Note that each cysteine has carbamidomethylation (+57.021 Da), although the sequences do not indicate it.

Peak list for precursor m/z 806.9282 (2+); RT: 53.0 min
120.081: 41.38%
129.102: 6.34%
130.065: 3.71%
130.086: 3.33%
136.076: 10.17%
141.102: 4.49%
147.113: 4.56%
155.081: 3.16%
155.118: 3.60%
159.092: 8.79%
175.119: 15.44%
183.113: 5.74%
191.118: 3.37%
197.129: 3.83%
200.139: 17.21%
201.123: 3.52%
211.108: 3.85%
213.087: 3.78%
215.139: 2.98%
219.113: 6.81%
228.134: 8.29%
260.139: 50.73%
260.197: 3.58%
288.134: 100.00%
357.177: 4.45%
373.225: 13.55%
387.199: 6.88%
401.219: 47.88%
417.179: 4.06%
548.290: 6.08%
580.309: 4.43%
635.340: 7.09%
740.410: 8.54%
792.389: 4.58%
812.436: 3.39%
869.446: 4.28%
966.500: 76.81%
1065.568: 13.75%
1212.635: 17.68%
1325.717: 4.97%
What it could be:
  [Delta:H(2)C(2)]-NFLFVPGPTNLPDR, good
Precursor mass error: +0.6 ppm; Matched intensity: 80%; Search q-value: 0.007; Measured neutral mass: 1611.842 Da
Explained peaks:
120.081 imm(F)
155.081 int(PG)
175.119 y1
197.129 int(VP)
200.139 int(NL-CO)
213.087 int(PD)
228.134 int(NL)
260.139 a2
288.134 b2
373.225 a3
387.199 y3
401.219 b3
548.290 b4
580.309 int(PGPTNL)
869.446 y8
966.500 y9
1065.568 y10
1212.635 y11
1325.717 y12

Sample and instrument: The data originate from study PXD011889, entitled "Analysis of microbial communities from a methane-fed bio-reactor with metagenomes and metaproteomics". Microbial communities from a methane-fed bioreactor using selenate as the electron acceptor were studied to link community members to methane oxidation and selenate reduction. Metagenomes from biological replicates served as the protein database for metaproteomic detection of expressed proteins. Experimental condition: organism: bioreactor microbial community (Methylocystis, Pseudoxanthomonas, Meiothermus); treatment: methane with selenate as electron acceptor. Protein digestion was performed with trypsin. Note that the data were acquired on Q Exactive Plus with HCD fragmentation.